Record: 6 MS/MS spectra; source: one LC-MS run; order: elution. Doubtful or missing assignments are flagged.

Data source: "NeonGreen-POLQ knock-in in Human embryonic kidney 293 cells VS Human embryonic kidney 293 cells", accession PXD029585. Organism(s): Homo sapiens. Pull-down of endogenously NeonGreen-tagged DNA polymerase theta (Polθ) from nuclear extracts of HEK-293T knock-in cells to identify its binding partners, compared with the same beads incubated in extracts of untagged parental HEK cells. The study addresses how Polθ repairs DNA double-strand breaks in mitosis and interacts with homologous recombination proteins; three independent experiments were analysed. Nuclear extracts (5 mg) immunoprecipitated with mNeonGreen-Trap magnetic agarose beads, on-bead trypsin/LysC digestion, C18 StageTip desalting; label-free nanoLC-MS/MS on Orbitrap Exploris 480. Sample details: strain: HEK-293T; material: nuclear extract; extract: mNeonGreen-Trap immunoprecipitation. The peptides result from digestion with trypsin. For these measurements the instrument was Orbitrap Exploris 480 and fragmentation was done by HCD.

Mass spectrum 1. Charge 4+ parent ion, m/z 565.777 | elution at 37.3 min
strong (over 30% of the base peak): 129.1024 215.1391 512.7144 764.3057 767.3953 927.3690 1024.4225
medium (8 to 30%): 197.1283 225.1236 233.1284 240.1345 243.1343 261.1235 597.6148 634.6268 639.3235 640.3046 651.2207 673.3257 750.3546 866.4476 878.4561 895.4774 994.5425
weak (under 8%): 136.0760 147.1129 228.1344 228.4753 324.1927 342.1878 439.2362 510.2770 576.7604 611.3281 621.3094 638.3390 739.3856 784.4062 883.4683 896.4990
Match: KPYDCKECGKSFSSLGNLQR
Probability: 60%
Runners-up: none
Measured neutral mass: 2259.079 Da
Identified fragments: 136.0760 Y immonium | 512.7144 b9++ | 576.7604 b10++ | 638.3390 y12-H2O++ | 1024.4225 b9

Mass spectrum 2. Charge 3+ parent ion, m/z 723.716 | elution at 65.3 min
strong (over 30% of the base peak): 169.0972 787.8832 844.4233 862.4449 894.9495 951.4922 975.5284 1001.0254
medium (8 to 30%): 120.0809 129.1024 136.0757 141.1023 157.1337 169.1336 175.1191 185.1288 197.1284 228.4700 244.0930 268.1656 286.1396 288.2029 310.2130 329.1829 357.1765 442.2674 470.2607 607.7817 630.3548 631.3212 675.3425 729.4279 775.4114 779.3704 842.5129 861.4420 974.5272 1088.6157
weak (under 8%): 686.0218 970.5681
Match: APVITLPSEAREQMATLGER
Probability: 90%
Runners-up: none
Elemental formula: C92H157N27O31S
Calculated mass: 2168.1260 Da
Bond coverage: 7 of 19
Measured neutral mass: 2168.126 Da
Identified fragments: 141.1023 a2 | 169.0972 b2 | 169.1336 int PV-CO | 175.1191 y1 | 197.1284 int PV | 268.1656 b3 | 310.2130 int PVI | 631.3212 y11++ | 779.3704 y14-NH3++ | 787.8832 y14++ | 844.4233 y15++ | 894.9495 y16++ | 951.4922 y17++ | 1001.0254 y18++

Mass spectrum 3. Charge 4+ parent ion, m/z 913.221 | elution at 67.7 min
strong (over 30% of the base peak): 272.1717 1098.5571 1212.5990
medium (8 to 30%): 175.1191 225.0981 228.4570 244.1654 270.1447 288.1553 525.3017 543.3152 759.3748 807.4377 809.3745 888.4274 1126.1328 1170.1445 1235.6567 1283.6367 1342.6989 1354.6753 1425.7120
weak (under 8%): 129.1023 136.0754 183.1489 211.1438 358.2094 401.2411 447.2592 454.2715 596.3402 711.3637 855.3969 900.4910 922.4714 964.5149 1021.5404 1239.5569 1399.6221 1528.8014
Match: SHPSLSTTNQQMSPIIQSVGSTSSSPALLGIRDPR
Probability: 60%
Runners-up: none
Measured neutral mass: 3648.855 Da
Identified fragments: 175.1191 y1 | 225.0981 b2 | 270.1447 int SLS-H2O | 272.1717 y2 | 288.1553 int SLS | 807.4377 y16++ | 900.4910 y18++ | 964.5149 y19++ | 1126.1328 y22++ | 1399.6221 b13

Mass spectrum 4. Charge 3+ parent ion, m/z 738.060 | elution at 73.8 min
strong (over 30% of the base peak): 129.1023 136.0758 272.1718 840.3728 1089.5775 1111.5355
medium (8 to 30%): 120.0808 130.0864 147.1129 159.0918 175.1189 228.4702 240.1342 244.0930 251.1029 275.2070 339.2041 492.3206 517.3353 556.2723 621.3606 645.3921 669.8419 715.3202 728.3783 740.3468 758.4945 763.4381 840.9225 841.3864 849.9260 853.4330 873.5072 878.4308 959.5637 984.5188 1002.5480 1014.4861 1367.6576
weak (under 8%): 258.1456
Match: AAPPALLEPLQPPTDVSQDPR
Probability: 90%
Runners-up: none
Elemental formula: C98H158N26O32
Calculated mass: 2211.1535 Da
Bond coverage: 6 of 20
Measured neutral mass: 2211.158 Da
Identified fragments: 175.1189 y1 | 240.1342 b3 | 272.1718 y2 | 339.2041 int PLQ | 492.3206 int PPALL | 556.2723 y10++ | 621.3606 int PPALLE | 763.4381 b8 | 1014.4861 y9 | 1111.5355 y10

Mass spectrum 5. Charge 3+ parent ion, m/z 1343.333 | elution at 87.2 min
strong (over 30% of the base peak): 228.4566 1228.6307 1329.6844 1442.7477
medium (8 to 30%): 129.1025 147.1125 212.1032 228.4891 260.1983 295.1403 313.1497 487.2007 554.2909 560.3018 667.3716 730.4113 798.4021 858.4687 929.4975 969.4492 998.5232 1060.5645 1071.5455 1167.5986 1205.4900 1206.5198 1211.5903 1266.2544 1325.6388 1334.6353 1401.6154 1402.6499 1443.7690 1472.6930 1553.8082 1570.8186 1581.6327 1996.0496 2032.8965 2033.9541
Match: NCSLSVDDQKDPVASTLGAMPNTLQITPAMAQGINADIK
Probability: 90%
Runners-up: none
Elemental formula: C169H283N47O60S3
Calculated mass: 4026.9701 Da
Bond coverage: 15 of 38
Measured neutral mass: 4026.977 Da
Identified fragments: 129.1025 y1-H2O | 147.1125 y1 | 212.1032 int PN | 260.1983 y2 | 295.1403 int PNT-H2O | 313.1497 int PNT | 487.2007 b5-H2O | 554.2909 int PNTLQ | 560.3018 y5 | 667.3716 int PNTLQI | 730.4113 y7 | 858.4687 y8 | 929.4975 y9 | 998.5232 y19++ | 1060.5645 y10 | 1205.4900 b11 | 1211.5903 y12-NH3 | 1228.6307 y12 | 1329.6844 y13 | 1401.6154 b13 | 1442.7477 y14 | 1472.6930 b14 | 1553.8082 y15-NH3 | 1570.8186 y15 | 1996.0496 y19 | 2032.8965 b20

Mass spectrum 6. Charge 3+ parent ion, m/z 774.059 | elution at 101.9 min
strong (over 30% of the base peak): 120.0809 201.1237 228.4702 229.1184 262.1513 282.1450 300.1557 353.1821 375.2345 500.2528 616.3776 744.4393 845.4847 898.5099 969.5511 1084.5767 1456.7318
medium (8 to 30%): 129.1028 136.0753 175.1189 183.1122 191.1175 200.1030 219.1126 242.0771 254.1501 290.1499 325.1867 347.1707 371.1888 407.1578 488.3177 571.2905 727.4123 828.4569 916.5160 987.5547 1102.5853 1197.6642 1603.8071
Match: QM[Oxidation]VDVKENYQSTLPKAEAPR
Probability: 60%
Runners-up: none
Measured neutral mass: 2319.155 Da
Identified fragments: 136.0753 Y immonium | 175.1189 y1 | 347.1707 a3 | 1197.6642 y11 | 1456.7318 y13-H2O | 1603.8071 y14